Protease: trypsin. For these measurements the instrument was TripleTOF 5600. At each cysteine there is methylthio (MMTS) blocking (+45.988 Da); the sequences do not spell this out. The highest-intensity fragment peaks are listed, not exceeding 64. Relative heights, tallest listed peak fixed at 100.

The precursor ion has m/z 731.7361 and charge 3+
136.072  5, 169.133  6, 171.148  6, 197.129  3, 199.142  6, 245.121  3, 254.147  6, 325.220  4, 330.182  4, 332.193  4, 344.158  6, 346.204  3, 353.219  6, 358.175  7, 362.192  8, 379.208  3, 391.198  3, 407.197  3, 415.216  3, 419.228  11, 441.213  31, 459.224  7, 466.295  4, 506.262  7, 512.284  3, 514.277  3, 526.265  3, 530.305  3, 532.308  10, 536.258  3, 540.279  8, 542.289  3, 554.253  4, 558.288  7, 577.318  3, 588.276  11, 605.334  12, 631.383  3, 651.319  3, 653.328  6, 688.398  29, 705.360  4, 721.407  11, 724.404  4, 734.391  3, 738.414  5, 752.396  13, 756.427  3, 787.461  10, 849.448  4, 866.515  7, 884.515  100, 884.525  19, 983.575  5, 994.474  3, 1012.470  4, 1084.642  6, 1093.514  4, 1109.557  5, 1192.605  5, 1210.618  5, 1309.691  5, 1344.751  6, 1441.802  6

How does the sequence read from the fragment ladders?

Precursor at m/z 731.7361 and 3+, hence neutral mass 2192.186 Da.

Series: y; read from: C-terminus; start: water plus a proton (19.018):
y 332.193: +313.175 = a gap, left open
y 419.228: +87.035 = S
y 532.308: +113.080 = L/I
y 631.383: +99.075 = V
y 688.398: +57.015 = G
y 787.461: +99.063 = V
y 884.525: +97.064 = P
y 983.575: +99.050 = V
y 1084.642: +101.067 = T
y 1344.751: +260.109 = a gap that could be L/I + M(+15.99), or P + Y
y 1441.802: +97.051 = P
Gap from the last y ion to MH+: 751.39 = a gap, left open

The b series is read from the N-terminus and starts from a proton (1.007):
b2 199.142: +198.135 = maybe V + V
b 506.262: +307.120 = a gap, left open
b 605.334: +99.072 = V
b 752.396: +147.062 = F
b 849.448: +97.052 = P
b 1109.557: +260.109 = a gap that could be L/I + M(+15.99), or P + Y
b 1210.618: +101.061 = T
b 1309.691: +99.073 = V

These steps get as far as [gap 198.135][gap 307.120]VFP[gap 260.109]TVPVGVLS[gap 313.175], leaving the gaps open. L = Leu or Ile.

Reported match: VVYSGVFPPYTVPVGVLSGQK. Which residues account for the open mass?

Gap 198.135 -> VV (198.137)
Gap 307.120 -> YSG (307.117)
Gap 260.109 -> PY (260.116)
Gap 313.175 -> GQK (313.175)
Calculated mass 2192.188 Da; observed 2192.186 Da.

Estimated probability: 99%
Peaks accounted for: 171.148 (a2); 199.142 (b2); 332.193 (y3); 353.219 (VPVG internal); 358.175 (PPY internal); 391.198 (SGVF internal); 419.228 (y4); 459.224 (PPYT internal); 506.262 (b5); 532.308 (y5); 558.288 (PPYTV internal); 605.334 (b6); 631.383 (y6); 688.398 (y7); 721.407 (y14(2+)); 724.404 (a7); 734.391 (b7-H2O); 752.396 (b7); 787.461 (y8); 849.448 (b8); 866.515 (y9-H2O); 884.525 (y9); 983.575 (y10); 1084.642 (y11); 1109.557 (b10); 1192.605 (b11-H2O); 1210.618 (b11); 1309.691 (b12); 1344.751 (y13); 1441.802 (y14)